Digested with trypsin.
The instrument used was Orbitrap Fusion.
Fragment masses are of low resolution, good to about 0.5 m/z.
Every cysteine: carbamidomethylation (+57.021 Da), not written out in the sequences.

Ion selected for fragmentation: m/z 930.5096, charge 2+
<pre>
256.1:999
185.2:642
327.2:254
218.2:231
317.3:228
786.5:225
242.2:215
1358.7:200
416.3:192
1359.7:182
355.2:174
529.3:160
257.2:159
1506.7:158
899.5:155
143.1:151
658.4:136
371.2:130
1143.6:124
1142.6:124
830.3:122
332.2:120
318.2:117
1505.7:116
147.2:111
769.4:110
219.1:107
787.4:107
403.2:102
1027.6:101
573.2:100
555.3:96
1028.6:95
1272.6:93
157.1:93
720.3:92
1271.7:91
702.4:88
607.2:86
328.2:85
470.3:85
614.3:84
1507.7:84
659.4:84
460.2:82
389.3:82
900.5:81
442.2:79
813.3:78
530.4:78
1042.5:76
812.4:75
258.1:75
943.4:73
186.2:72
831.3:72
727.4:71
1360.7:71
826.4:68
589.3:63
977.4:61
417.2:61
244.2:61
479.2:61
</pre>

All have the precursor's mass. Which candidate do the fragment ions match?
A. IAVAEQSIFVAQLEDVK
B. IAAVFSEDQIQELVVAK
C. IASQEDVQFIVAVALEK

B, which is IAAVFSEDQIQELVVAK. Per candidate, the matched b and y ions number 5 for A, 17 for B and 5 for C.

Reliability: very high, 99%
What each peak is: y1 147.2; a2 157.1; b2 185.2; y2 218.2; b3 256.1; y3 317.3; a4 327.2; b4 355.2; y4 416.3; y4 M+1 417.2; y5 529.3; b6 589.3; y6 658.4; y7-NH3 769.4; y7 786.5; y7 M+1 787.4; y8 899.5; y8 M+1 900.5; b9-H2O 943.4; y9 1027.6; y10 1142.6; y11 1271.7; y12 1358.7; y12 M+1 1359.7; y13 1505.7